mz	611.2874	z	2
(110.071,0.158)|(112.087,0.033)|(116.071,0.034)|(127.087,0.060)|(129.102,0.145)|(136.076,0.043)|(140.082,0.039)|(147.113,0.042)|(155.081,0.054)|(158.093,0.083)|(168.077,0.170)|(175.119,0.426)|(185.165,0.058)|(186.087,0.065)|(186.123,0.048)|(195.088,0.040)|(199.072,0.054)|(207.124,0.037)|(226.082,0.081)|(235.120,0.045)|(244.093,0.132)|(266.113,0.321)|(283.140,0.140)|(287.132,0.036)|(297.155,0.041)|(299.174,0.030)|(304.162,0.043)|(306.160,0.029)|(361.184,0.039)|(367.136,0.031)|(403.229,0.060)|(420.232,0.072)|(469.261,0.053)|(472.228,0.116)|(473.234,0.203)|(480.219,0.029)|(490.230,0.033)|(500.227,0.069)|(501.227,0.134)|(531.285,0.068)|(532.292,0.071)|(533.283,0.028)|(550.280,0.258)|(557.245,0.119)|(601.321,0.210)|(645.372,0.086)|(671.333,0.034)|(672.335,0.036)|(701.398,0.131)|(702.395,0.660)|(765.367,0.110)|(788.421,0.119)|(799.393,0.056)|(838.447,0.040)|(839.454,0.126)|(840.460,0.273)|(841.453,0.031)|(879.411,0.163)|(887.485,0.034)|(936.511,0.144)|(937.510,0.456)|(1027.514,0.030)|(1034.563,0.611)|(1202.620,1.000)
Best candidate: ENVNSQPFMR
Confidence in the match: very strong, 99%
Mods: none
Chemical formula: C51H80N16O17S
Cleavages seen: 6 of 9
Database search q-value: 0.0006
Precursor neutral mass: 1220.560 Da
Peptide ends: one end was not made by the enzyme
Residues whose order the peaks leave open: E1-N2, S5-Q6, P7-F8
Explained peaks: 175.119 -> y1, 550.280 -> y4, 879.411 -> y7, 244.093 -> b2, 765.367 -> y6, 158.093 -> y1-NH3, 226.082 -> b2-H2O, 112.087 -> Imm-R-NH3, 306.160 -> y2

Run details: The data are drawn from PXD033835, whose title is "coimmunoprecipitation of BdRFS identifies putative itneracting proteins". The sample originates from Brachypodium distachyon. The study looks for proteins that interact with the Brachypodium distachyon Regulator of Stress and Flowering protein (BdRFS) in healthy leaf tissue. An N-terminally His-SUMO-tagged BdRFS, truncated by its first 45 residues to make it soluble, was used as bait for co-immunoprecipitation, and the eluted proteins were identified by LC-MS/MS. The sample: material: leaf; health: healthy; extract: co-immunoprecipitation eluate, in-gel trypsin digest. Enzyme used for proteolysis: trypsin. Spectra from Q Exactive HF. Fragment peaks have been charge-reduced to 1+ wherever their charge could be determined.